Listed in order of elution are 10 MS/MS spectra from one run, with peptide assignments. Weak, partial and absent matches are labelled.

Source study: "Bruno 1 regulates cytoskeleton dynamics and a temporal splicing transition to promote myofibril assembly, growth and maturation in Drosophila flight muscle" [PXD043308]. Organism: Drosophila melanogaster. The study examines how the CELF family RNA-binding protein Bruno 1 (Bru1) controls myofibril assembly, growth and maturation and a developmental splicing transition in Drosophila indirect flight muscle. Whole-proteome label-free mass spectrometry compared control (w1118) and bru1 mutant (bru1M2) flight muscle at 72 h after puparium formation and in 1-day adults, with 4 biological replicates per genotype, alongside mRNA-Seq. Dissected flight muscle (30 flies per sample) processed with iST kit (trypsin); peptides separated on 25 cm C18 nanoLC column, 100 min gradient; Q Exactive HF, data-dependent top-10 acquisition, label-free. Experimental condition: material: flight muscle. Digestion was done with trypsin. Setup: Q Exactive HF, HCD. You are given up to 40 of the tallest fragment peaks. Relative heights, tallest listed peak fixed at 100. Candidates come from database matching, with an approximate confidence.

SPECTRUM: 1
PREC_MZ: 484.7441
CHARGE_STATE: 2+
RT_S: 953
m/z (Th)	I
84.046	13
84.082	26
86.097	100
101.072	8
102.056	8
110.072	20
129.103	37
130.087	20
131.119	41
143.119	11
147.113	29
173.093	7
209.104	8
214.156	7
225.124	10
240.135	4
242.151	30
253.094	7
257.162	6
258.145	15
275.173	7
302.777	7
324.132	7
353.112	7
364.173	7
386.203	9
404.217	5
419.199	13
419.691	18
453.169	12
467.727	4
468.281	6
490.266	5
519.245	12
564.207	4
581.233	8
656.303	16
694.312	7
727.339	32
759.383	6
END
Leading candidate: LQAHDEQK 0.99
Theoretical neutral mass: 967.4723 Da
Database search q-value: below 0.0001
Order not fixed by the main ion series: L1-Q2
Marked peaks:
* 147.11 = y1
* 275.17 = y2
* 404.22 = y3
* 519.25 = y4
* 656.30 = y5
* 727.34 = y6
* 364.17 = y6++
* 242.15 = b2
* 694.31 = b6
* 129.10 = y1-H2O
* 130.09 = y1-NH3
* 257.16 = y2-H2O
* 258.15 = y2-NH3
* 386.20 = y3-H2O
* 419.20 = y7-H2O++
* 419.69 = y7-NH3++
* 225.12 = b2-NH3
* 214.16 = a2
* 209.10 = internal AH
* 253.09 = internal HD
* 324.13 = internal AHD
* 84.05 = immonium E-H2O
* 84.08 = immonium K-NH3
* 86.10 = immonium L/I
* 101.07 = immonium Q
* 102.06 = immonium E
* 110.07 = immonium H

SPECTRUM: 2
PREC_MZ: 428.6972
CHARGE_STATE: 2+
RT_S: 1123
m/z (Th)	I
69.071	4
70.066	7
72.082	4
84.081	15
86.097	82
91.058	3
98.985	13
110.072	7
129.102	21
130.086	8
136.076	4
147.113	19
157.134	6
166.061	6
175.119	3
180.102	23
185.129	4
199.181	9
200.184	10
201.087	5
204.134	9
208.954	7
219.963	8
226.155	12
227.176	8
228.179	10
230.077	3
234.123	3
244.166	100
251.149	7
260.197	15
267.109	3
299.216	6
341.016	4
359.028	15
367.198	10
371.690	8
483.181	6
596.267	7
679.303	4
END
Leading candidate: IM[Oxidation]NDYGK 0.99
Theoretical neutral mass: 855.3797 Da
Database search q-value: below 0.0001
Order not fixed by the main ion series: I1-M2, N3-D4
Marked peaks:
* 147.11 = y1
* 204.13 = y2
* 367.20 = y3
* 596.27 = y5
* 129.10 = y1-H2O
* 130.09 = y1-NH3
* 679.30 = y6-CH4SO
* 84.08 = immonium K-NH3
* 86.10 = immonium L/I
* 136.08 = immonium Y

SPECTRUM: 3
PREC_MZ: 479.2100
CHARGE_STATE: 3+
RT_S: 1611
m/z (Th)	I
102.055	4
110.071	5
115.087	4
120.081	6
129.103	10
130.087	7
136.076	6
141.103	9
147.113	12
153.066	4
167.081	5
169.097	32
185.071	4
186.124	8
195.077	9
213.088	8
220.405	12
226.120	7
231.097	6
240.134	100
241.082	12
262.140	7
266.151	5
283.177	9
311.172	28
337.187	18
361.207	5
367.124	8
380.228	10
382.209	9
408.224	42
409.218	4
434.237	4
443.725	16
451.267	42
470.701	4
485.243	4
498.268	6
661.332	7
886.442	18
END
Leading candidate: EEGSM[Oxidation]PQYHVDK 0.99
Theoretical neutral mass: 1434.6085 Da
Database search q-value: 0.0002
Order not fixed by the main ion series: E1-M5, P6-Q7
Marked peaks:
* 147.11 = y1
* 262.14 = y2
* 361.21 = y3
* 498.27 = y4
* 661.33 = y5
* 886.44 = y7
* 443.73 = y7++
* 129.10 = y1-H2O
* 130.09 = y1-NH3
* 241.08 = b2-H2O
* 102.06 = a1
* 231.10 = a2
* 110.07 = immonium H
* 136.08 = immonium Y

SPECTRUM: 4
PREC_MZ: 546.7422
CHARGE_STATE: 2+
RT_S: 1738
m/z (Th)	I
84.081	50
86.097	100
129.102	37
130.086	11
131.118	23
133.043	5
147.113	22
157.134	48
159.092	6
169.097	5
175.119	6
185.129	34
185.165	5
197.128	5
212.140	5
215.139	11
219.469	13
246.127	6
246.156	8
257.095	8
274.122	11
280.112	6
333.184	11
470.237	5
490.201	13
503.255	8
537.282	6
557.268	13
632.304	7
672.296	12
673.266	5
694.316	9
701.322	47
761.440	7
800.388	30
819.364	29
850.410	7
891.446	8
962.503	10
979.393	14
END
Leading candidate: IC[Carbamidomethyl]FDSHGEK 0.99
Theoretical neutral mass: 1091.4706 Da
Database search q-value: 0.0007
Order not fixed by the main ion series: H6-E8
Marked peaks:
* 147.11 = y1
* 470.24 = y4
* 557.27 = y5
* 672.30 = y6
* 819.36 = y7
* 979.39 = y8
* 490.20 = y8++
* 274.12 = b2
* 129.10 = y1-H2O
* 130.09 = y1-NH3
* 246.13 = a2
* 84.08 = immonium K-NH3
* 86.10 = immonium L/I
* 133.04 = immonium C(cam)

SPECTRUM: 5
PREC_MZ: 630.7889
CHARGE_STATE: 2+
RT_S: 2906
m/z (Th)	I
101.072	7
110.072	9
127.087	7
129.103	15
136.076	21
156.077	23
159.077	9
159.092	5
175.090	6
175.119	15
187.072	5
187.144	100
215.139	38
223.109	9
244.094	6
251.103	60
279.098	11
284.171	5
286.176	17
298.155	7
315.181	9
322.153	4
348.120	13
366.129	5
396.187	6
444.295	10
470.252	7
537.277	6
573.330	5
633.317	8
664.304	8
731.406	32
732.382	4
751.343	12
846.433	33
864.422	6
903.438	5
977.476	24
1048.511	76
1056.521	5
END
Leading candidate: DYSYVYWKH 0.99
Theoretical neutral mass: 1259.5611 Da
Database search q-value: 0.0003
Order not fixed by the main ion series: D1-Y2
Marked peaks:
* 156.08 = y1
* 284.17 = y2
* 470.25 = y3
* 633.32 = y4
* 732.38 = y5
* 279.10 = b2
* 366.13 = b3
* 348.12 = b3-H2O
* 251.10 = a2
* 110.07 = immonium H
* 136.08 = immonium Y
* 159.09 = immonium W

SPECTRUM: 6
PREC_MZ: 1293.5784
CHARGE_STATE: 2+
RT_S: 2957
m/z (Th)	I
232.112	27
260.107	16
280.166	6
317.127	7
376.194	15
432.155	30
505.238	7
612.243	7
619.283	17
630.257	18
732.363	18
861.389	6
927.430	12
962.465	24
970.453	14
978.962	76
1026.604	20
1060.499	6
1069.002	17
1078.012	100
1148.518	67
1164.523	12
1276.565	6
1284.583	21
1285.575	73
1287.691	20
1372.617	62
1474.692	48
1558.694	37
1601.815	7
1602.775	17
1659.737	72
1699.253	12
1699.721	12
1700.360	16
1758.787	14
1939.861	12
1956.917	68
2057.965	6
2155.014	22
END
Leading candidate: C[Carbamidomethyl]VGDPTPTVTWSHGETELNESNR 0.99
Theoretical neutral mass: 2585.1452 Da
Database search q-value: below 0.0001
Order not fixed by the main ion series: C1-V2, P7-T8, G14-E15, T16-E17, S21-R23
Marked peaks:
* 376.19 = y3
* 505.24 = y4
* 619.28 = y5
* 732.36 = y6
* 962.47 = y8
* 1148.52 = y10
* 1285.58 = y11
* 1372.62 = y12
* 1558.69 = y13
* 1659.74 = y14
* 1758.79 = y15
* 1956.92 = y17
* 978.96 = y17++
* 2057.97 = y18
* 2155.01 = y19
* 1078.01 = y19++
* 260.11 = b2
* 317.13 = b3
* 432.16 = b4
* 630.26 = b6
* 927.43 = b9
* 1939.86 = y17-NH3
* 970.45 = y17-NH3++
* 1069.00 = y19-H2O++
* 612.24 = b6-H2O
* 232.11 = a2
* 1284.58 = prec-H2O++

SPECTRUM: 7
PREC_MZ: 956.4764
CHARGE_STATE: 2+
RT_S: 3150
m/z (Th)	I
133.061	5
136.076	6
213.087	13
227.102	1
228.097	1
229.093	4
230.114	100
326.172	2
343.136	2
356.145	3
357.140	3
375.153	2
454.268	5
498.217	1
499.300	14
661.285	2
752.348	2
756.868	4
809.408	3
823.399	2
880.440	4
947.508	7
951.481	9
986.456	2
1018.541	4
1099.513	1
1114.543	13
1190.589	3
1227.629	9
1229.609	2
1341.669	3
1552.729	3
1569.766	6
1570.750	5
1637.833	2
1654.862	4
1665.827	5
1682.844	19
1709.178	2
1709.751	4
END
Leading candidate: KPIDPEEAAYINNGGIPN 0.99
Theoretical neutral mass: 1910.9374 Da
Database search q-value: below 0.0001
Order not fixed by the main ion series: K1-D4, P5-E7, N13-G14
Marked peaks:
* 133.06 = y1
* 230.11 = y2
* 454.27 = b4
* 809.41 = b7
* 880.44 = b8
* 951.48 = b9
* 1114.54 = b10
* 1227.63 = b11
* 1341.67 = b12
* 756.87 = b14++
* 1569.77 = b15
* 1682.84 = b16
* 213.09 = y2-NH3
* 326.17 = y3-NH3
* 1552.73 = b15-NH3
* 1665.83 = b16-NH3
* 227.10 = internal PE
* 229.09 = internal NN
* 343.14 = internal NNGG
* 356.15 = internal PEE
* 498.22 = internal PEEAA
* 661.29 = internal PEEAAY
* 136.08 = immonium Y

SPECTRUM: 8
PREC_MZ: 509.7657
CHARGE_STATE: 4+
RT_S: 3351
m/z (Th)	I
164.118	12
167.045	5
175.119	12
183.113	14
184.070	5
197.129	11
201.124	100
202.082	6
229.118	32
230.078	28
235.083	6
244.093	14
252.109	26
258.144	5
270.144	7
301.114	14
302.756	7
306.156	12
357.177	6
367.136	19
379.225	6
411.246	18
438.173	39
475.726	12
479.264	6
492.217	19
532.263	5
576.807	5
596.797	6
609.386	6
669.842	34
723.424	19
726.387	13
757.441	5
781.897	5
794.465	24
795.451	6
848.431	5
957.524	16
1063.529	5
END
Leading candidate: DLLDQIGEGGRNIHEIEK 0.60
Marked peaks:
* 576.81 = y10++
* 669.84 = y12++
* 726.39 = y13++
* 229.12 = b2
* 258.14 = y2-H2O
* 781.90 = y14-NH3++
* 201.12 = a2
* 244.09 = internal GEG
* 301.11 = internal GEGG
* 357.18 = internal LDQ
Apparently also in the isolation window: NDLDLYANVVHVR, 3+, precursor 509.94. Ions: y1 175.12, b2 230.08, y3 411.25, y5 609.39, y6 723.42, y7 794.47, y8 957.52

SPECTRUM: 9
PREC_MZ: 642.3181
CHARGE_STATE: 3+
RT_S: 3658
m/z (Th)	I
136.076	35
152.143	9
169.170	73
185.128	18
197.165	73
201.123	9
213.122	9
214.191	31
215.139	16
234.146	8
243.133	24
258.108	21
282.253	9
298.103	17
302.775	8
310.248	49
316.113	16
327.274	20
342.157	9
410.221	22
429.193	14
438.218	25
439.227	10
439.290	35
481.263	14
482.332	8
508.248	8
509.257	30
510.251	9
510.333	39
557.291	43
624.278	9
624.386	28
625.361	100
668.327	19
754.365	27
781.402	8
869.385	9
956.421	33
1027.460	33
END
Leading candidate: LEQELSVVASDYEEVSK 0.90
Theoretical neutral mass: 1923.9313 Da
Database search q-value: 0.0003
Order not fixed by the main ion series: L1-E2, Q3-V8, Y12-V15, S16-K17
Marked peaks:
* 234.15 = y2
* 754.37 = y6
* 869.39 = y7
* 956.42 = y8
* 1027.46 = y9
* 243.13 = b2
* 781.40 = b7-H2O
* 215.14 = a2
* 136.08 = immonium Y

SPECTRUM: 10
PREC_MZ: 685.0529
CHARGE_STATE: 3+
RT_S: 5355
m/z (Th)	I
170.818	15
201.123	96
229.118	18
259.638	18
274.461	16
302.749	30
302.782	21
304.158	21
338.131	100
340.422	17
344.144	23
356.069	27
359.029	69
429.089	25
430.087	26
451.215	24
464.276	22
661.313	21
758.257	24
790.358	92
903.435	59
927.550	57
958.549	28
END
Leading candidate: DLDIVINETLPTLEQLVK 0.60
Marked peaks:
* 927.55 = y8
* 464.28 = y8++
* 229.12 = b2
* 344.14 = b3
* 201.12 = a2